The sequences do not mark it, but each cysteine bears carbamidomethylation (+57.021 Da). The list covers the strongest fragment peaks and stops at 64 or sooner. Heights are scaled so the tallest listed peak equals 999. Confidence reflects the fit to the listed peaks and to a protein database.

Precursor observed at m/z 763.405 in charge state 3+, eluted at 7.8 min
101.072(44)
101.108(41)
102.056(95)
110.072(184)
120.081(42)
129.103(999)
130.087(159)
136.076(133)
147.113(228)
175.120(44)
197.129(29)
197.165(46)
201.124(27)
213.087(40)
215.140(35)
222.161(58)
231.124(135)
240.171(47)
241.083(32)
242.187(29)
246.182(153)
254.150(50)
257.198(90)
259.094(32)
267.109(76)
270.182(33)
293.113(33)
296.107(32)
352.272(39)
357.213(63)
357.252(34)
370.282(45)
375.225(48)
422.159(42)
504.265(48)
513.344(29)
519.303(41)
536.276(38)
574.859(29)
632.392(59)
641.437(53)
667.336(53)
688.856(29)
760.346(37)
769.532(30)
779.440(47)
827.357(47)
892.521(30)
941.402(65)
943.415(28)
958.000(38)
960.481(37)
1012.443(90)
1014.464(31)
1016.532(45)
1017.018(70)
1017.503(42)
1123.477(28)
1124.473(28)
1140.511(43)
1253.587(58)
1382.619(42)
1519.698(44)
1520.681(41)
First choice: KKLTGIKHELQANCYEEVK
How sure: 0.99
Modifications: only the fixed ones | Chemical formula: C100H166N28O31S | Monoisotopic mass: 2287.1995 Da | Protein match: Cofilin-1 (CFL1, P23528) | Residues: 126-144 | Protein's organism: Homo sapiens
Ion assignments: {"immonium Q": 101.072, "a1": 101.108, "immonium E": 102.056, "immonium H": 110.072, "b2^2+": 129.103, "y1-NH3": 130.087, "immonium Y": 136.076, "y1": 147.113, "int(LT-H2O)": 197.129, "int(LT)": 215.140, "b2-NH3": 240.171, "int(EE-H2O)": 241.083, "int(KL)": 242.187, "y2": 246.182, "b2": 257.198, "int(EE)": 259.094, "int(HE)": 267.109, "int(YE)": 293.113, "b3-H2O": 352.272, "y3-H2O": 357.213, "b3": 370.282, "y3": 375.225, "int(YEE)": 422.159, "y4": 504.265, "b10^2+": 574.859, "b6": 641.437, "y5": 667.336, "y12^2+": 760.346, "b7": 769.532, "y6": 827.357, "y7": 941.402, "y8": 1012.443, "y9-NH3": 1123.477, "y9-NH3 M+1": 1124.473, "y9": 1140.511, "y10": 1253.587, "y11": 1382.619, "y12": 1519.698}

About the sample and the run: The sample was obtained from Homo sapiens. Experimental condition: material: peripheral blood mononuclear cells; treatment: untreated control; extract: nuclear proteins; method: Q Exactive LC-MS/MS. The enzyme used for digestion was trypsin. For these spectra the fragmentation method was HCD.